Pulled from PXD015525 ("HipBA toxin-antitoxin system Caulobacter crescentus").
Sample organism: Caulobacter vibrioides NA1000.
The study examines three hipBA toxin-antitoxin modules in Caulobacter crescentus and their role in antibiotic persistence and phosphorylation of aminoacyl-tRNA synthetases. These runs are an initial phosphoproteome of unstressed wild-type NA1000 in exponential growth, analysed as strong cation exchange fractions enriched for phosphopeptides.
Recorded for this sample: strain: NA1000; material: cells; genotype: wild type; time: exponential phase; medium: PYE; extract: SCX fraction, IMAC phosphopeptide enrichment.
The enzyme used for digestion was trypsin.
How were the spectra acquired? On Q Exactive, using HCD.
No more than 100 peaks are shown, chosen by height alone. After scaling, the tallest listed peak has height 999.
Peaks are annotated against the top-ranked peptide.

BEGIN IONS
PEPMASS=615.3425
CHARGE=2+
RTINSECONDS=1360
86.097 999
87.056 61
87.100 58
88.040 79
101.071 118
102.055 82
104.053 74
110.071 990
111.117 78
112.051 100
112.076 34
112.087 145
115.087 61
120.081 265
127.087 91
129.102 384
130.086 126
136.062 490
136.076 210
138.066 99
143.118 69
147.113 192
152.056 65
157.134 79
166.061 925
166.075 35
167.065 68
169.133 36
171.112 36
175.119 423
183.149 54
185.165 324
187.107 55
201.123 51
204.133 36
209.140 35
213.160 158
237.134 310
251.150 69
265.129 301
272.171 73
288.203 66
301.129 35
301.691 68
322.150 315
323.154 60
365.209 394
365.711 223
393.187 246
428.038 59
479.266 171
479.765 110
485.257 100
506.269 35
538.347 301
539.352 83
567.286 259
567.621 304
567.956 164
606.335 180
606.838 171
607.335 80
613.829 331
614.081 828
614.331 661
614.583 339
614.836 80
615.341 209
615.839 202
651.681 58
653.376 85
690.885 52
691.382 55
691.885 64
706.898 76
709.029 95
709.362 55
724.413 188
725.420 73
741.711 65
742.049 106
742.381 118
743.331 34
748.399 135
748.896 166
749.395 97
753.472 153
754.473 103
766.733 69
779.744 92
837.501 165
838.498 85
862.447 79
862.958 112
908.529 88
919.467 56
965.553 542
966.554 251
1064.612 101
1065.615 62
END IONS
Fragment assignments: 175.119 -> y(1) +R | 288.203 -> y(2) +L | 538.347 -> y(4) +HI | 653.376 -> y(5) +D | 724.413 -> y(6) +A | 837.501 -> y(7) +L | 908.529 -> y(8) +A | 965.553 -> y(9) +G | 1064.612 -> y(10) +V | 166.061 -> b(1) +[Formyl]-H | 265.129 -> b(2) +V | 322.150 -> b(3) +G | 393.187 -> b(4) +A | 506.269 -> b(5) +L | 138.066 -> a(1) | 237.134 -> a(2) | 606.335 -> prec-H2O++ | 615.341 -> prec++ | 251.150 -> int(HI) | 86.097 -> immonium L/I | 88.040 -> immonium D | 110.071 -> immonium H | 112.087 -> immonium R-NH3 | 87.100 -> immonium L/I iso1 | 167.065 -> b(1) iso1 | 323.154 -> b(3) iso1 | 539.352 -> y(4) iso1 | 606.838 -> prec-H2O++ iso1 | 607.335 -> prec-H2O++ iso2 | 615.839 -> prec++ iso1 | 725.420 -> y(6) iso1 | 838.498 -> y(7) iso1 | 966.554 -> y(9) iso1 | 1065.615 -> y(10) iso1
Sequence: [Formyl]-HVGALADHILR
Match probability: 85%
Modifications: formylation on the N-terminus
Chemical formula: C54H88N18O15
Calculated monoisotopic mass: 1228.6677 Da
Intensity explained: 46%
Cleavages seen: 9 of 10
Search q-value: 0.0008
Protein: Ribosomal silencing factor RsfS (rsfS, A0A0H3CCI2)